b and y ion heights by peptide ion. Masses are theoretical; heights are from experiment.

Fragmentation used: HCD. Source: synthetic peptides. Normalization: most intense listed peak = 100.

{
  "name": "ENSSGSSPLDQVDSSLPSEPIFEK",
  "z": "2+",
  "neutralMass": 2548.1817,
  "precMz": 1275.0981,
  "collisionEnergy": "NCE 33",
  "mzs": [147.113, 244.093, 276.155, 331.125, 423.224, 536.308, 633.361, 762.403, 849.435, 946.488, 1059.572, 1102.465, 1146.604, 1233.636, 1348.663, 1447.731, 1575.790, 1900.954],
  "intensities": [13, 10, 8, 3, 30, 4, 89, 6, 5, 100, 16, 4, 12, 18, 21, 12, 4, 5],
  "ann": ["y1", "b2", "y2", "b3", "y3", "y4", "y5", "y6", "y7", "y8", "y9", "b11", "y10", "y11", "y12", "y13", "y14", "y17"]
}

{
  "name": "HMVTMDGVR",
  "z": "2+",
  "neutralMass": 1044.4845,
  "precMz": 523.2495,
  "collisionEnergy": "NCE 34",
  "mzs": [175.119, 235.115, 269.107, 331.209, 368.175, 446.236, 469.223, 577.276, 678.324, 715.290, 772.312, 777.392, 908.433],
  "intensities": [29, 5, 56, 61, 8, 2, 2, 7, 39, 4, 2, 100, 83],
  "ann": ["y1", "b4^2", "b2", "y3", "b3", "y4", "b4", "y5", "y6", "b6", "b7", "y7", "y8"]
}

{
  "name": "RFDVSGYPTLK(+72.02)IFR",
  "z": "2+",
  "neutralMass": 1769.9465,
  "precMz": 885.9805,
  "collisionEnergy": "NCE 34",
  "mzs": [175.119, 304.177, 322.187, 419.204, 512.248, 518.272, 662.326, 748.472, 825.389, 946.572, 1023.489, 1136.573, 1166.657, 1253.689, 1336.690, 1352.757, 1449.774, 1467.784, 1596.842, 1614.853],
  "intensities": [80, 8, 11, 100, 5, 10, 15, 6, 32, 42, 15, 30, 13, 40, 36, 100, 21, 23, 20, 26],
  "ann": ["y1", "b2", "y2", "b3", "b9^2", "b4", "b6", "y5", "b7", "y7", "b9", "b10", "y9", "y10", "b11", "y11", "b12", "y12", "b13", "y13"]
}

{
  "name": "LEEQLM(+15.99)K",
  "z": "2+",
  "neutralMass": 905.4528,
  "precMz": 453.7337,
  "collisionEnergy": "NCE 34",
  "mzs": [147.113, 243.134, 294.148, 407.232, 500.235, 535.291, 613.319, 664.333, 793.376],
  "intensities": [48, 85, 100, 72, 14, 26, 2, 82, 79],
  "ann": ["y1", "b2", "y2", "y3", "b4", "y4", "b5", "y5", "y6"]
}

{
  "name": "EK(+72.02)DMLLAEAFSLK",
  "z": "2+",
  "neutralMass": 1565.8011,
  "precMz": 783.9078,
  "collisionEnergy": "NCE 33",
  "mzs": [147.113, 260.197, 330.166, 347.229, 494.297, 565.334, 765.414, 878.498, 991.582, 1122.623, 1237.650],
  "intensities": [35, 6, 51, 8, 7, 4, 14, 100, 7, 6, 10],
  "ann": ["y1", "y2", "b2", "y3", "y4", "y5", "y7", "y8", "y9", "y10", "y11"]
}

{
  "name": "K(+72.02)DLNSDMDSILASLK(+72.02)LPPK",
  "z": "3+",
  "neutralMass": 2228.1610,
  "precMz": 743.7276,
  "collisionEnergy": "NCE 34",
  "mzs": [147.113, 171.113, 215.121, 244.166, 272.142, 316.150, 341.218, 454.302, 543.277, 630.309, 654.419, 745.336, 767.503, 854.535, 876.377, 925.572, 991.404, 1038.656, 1078.436, 1191.520],
  "intensities": [8, 3, 26, 22, 4, 5, 100, 6, 5, 3, 9, 13, 5, 17, 4, 20, 7, 14, 8, 4],
  "ann": ["y1", "y3^2", "b3^2", "y2", "b4^2", "b2", "y3", "y4", "b4", "b5", "y5", "b6", "y6", "y7", "b7", "y8", "b8", "y9", "b9", "b10"]
}

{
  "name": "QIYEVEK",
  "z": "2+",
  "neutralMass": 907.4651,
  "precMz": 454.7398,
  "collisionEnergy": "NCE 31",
  "mzs": [147.113, 242.150, 276.155, 334.169, 375.224, 405.213, 504.266, 534.256, 633.324, 667.330, 762.367, 780.414],
  "intensities": [67, 5, 45, 15, 58, 1, 55, 2, 1, 100, 1, 7],
  "ann": ["y1", "b2", "y2", "y5^2", "y3", "b3", "y4", "b4", "b5", "y5", "b6", "y6"]
}

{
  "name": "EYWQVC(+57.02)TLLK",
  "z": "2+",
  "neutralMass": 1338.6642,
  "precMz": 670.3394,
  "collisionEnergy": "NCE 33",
  "mzs": [147.113, 260.197, 373.281, 431.247, 474.329, 866.350, 967.398, 1080.482, 1193.566],
  "intensities": [100, 70, 6, 7, 12, 32, 70, 79, 47],
  "ann": ["y1", "y2", "y3", "y7^2", "y4", "b6", "b7", "b8", "b9"]
}

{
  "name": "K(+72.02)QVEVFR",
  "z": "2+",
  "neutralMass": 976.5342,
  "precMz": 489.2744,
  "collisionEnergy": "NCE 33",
  "mzs": [175.119, 322.187, 329.182, 402.219, 421.256, 428.250, 550.298, 557.293, 649.367, 777.425],
  "intensities": [22, 11, 29, 1, 17, 7, 35, 2, 100, 42],
  "ann": ["y1", "y2", "b2", "b6^2", "y3", "b3", "y4", "b4", "y5", "y6"]
}

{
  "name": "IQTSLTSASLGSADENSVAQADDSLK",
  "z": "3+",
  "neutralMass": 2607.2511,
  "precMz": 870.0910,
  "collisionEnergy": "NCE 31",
  "mzs": [147.113, 242.150, 260.197, 343.198, 347.229, 388.693, 424.211, 430.230, 462.256, 543.314, 574.283, 577.283, 644.361, 648.320, 696.318, 731.393, 731.836, 775.352, 776.378, 802.430, 847.416, 860.405, 889.463, 946.484, 1033.516, 1059.568, 1090.022, 1147.559, 1217.637, 1276.602, 1391.629, 1461.707, 1462.666, 1606.719, 1662.782, 1806.835],
  "intensities": [17, 39, 4, 20, 16, 2, 6, 15, 16, 10, 1, 21, 4, 33, 1, 7, 2, 4, 17, 9, 100, 1, 7, 23, 30, 1, 5, 25, 1, 4, 8, 1, 3, 5, 2, 1],
  "ann": ["y1", "b2", "y2", "b3", "y3", "y7^2", "y8^2", "b4", "y4", "b5", "y11^2", "y5", "b6", "y6", "y13^2", "b7", "y14^2", "y15^2", "y7", "b8", "y8", "y17^2", "b9", "y9", "y10", "b11", "y22^2", "y11", "b13", "y12", "y13", "b15", "y14", "y16", "b17", "y18"]
}